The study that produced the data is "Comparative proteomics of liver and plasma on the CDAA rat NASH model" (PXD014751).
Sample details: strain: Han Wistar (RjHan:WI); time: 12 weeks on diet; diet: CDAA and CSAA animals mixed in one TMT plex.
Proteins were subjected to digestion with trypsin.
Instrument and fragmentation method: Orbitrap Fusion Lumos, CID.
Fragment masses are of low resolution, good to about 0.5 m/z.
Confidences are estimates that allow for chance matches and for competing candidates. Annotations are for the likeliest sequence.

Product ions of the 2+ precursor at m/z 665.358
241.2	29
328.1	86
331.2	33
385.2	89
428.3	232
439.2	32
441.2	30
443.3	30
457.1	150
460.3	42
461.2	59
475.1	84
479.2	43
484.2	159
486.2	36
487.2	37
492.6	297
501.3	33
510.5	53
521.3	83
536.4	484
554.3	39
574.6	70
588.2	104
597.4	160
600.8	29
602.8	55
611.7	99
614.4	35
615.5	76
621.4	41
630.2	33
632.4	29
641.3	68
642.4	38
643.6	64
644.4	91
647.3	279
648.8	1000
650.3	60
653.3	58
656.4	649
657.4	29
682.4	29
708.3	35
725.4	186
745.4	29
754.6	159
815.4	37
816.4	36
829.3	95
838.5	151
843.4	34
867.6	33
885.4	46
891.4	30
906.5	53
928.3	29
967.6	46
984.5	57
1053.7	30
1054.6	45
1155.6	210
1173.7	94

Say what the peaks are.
{"y2 +RR": 331.2, "y4 +VA": 501.3, "y5 +L": 614.4, "y7(2+) +LQ": 428.3, "y8 +E": 984.5, "y8(2+)": 492.6, "y9(2+) +S": 536.4, "y10(2+) +E": 600.8, "b4": 475.1, "b5 +L": 588.2, "b7 +QL": 829.3, "b8 +V": 928.3, "b10 +AR": 1155.6, "y3-NH3": 385.2, "y5-NH3": 597.4, "y6-NH3": 725.4, "y7-NH3": 838.5, "y8-NH3": 967.6, "y9-H2O": 1053.7, "y9-NH3": 1054.6, "b3-H2O": 328.1, "b4-H2O": 457.1, "parent-H2O(2+)": 656.4}

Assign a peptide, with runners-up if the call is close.
(+42.01)-SESELQLVARR
Certainty: firm

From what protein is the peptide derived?
Adenine phosphoribosyltransferase (Aprt, P36972), residues 2 to 12 (shared; other genes: 2).

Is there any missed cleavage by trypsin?
Missed cleavages: 1; C-terminal to R10.